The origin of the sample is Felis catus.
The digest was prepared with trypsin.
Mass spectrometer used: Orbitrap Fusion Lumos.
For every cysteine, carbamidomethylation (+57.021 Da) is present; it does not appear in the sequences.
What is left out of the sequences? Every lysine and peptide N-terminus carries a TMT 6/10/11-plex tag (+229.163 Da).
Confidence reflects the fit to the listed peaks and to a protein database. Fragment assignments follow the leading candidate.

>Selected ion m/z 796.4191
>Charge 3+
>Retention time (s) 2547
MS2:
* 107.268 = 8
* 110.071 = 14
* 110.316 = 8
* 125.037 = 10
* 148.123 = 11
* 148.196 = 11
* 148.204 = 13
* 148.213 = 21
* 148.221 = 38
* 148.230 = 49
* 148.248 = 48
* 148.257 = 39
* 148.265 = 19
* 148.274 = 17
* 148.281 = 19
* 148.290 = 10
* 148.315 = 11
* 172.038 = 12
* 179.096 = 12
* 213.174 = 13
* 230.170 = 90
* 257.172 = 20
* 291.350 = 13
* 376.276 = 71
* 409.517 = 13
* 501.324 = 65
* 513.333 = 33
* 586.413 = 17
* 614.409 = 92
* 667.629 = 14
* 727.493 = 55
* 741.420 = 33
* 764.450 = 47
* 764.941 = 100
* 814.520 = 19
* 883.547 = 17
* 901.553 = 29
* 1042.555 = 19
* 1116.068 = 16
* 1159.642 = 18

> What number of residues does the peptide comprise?
It has 18 residues.

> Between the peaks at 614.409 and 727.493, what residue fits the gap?
A gap of 113.084 fits leucine or isoleucine (L/I), residue mass 113.084.

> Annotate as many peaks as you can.
376.276 → y1 +K
513.333 → y2 +H
257.172 → y2(2+)
741.420 → y4 +NN
1042.555 → y7 +TEA
501.324 → b3 +GTI
614.409 → b4 +L
727.493 → b5 +I
814.520 → b6 +S
901.553 → b7 +S
1159.642 → b9 +EE
883.547 → b7-18
586.413 → a4
110.071 → imm H
230.170 → intact tag

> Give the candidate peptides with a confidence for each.
GTILISSEEGETEANNHK
Confidence in the match: 0.99

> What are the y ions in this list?
y1, y2, y4 and y7.

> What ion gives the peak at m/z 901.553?
You are looking at b7 at m/z 901.553, which corresponds to the first 7 residues (GTILISS), charge 1+.